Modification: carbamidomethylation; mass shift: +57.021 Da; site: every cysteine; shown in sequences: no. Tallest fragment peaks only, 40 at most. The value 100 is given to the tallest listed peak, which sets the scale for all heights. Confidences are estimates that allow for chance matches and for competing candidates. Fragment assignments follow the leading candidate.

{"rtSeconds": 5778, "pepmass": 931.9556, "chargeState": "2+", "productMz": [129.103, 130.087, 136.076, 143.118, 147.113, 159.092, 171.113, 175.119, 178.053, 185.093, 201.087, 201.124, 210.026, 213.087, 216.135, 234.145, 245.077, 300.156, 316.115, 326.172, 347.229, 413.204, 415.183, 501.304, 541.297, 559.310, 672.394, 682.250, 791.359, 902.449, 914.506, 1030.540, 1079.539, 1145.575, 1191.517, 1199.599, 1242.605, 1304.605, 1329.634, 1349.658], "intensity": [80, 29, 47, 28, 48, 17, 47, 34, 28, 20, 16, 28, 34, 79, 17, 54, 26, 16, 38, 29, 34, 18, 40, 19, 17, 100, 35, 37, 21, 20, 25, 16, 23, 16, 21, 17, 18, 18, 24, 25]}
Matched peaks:
- y1+ +K, 147.11
- y2+ +S, 234.15
- y3+ +L, 347.23
- y5+ +PD, 559.31
- y6+ +I, 672.39
- y8+ +DD, 902.45
- y9+ +K, 1030.54
- y10+ +D, 1145.58
- y12+ +GF, 1349.66
- b2+ +VA, 171.11
- b3+ +E, 300.16
- b4+ +D, 415.18
- b11+, 1191.52
- b12+ +I, 1304.61
- y1-H2O+, 129.10
- y1-NH3+, 130.09
- y2-H2O+, 216.14
- y5-H2O+, 541.30
- a2+, 143.12
- int(PD-CO), 185.09
- int(AE), 201.09
- int(LS), 201.12
- int(PD), 213.09
- int(ED), 245.08
- int(AED), 316.12
- int(DIP), 326.17
- int(PDLS), 413.20
Putative peptide: VAEDVGFDKDDIPDLSK
P(correct): 99%
Other candidates: none
PTMs: none
Monoisotopic mass: 1861.8945 Da
Precursor error: +1.1 ppm
Explained intensity: 73%
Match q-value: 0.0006
Precursor neutral mass: 1861.897 Da

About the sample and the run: Protein digestion was performed with trypsin. The mass spectrometer used was Q Exactive, with HCD as the fragmentation method.